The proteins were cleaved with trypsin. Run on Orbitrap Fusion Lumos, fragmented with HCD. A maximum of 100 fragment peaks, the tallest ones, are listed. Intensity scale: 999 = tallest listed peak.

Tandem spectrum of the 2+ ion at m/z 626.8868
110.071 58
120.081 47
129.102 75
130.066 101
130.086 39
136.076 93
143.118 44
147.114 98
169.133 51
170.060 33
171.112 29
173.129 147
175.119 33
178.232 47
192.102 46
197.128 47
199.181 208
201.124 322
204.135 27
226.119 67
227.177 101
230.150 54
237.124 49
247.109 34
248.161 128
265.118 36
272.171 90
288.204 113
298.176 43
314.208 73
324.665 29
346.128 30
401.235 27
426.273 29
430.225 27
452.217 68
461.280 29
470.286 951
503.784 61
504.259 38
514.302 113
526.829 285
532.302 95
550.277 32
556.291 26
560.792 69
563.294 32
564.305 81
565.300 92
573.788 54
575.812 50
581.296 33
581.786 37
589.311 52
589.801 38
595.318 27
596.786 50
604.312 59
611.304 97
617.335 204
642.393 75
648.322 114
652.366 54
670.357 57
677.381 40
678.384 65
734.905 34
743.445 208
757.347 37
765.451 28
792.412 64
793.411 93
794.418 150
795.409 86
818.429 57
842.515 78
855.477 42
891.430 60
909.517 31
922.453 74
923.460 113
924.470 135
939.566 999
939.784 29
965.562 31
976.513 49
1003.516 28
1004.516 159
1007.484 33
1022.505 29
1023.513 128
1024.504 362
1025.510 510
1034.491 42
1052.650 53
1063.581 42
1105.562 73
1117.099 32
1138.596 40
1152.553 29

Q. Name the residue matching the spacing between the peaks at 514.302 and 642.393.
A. The spacing of 128.091 matches lysine (K), whose residue mass is 128.095.

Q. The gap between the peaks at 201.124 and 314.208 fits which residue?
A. A difference of 113.084 is observed; it matches leucine or isoleucine (L/I), residue mass 113.084.

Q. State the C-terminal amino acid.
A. R (arginine).

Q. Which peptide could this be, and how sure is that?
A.
1. SLLPVTKPEIR 99%

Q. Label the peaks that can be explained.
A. 173.129 [a2]; 175.119 [y1]; 201.124 [b2]; 288.204 [y2]; 298.176 [internal-PVT]; 314.208 [b3]; 426.273 [internal-PVTK]; 461.280 [y8-H2O++]; 470.286 [y8++]; 514.302 [y4]; 526.829 [y9++]; 642.393 [y5]; 652.366 [internal-PVTKPE]; 743.445 [y6]; 842.515 [y7]; 939.566 [y8]; 965.562 [b9]; 1052.650 [y9]

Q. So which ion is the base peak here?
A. What appears at m/z 939.566 is y8, namely the last 8 residues (PVTKPEIR), charge 1+.

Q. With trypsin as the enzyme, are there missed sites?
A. No, none.

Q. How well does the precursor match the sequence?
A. Using the theoretical m/z of 626.8848, one obtains an error of +3.2 ppm.

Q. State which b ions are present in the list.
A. b2, b3 and b9.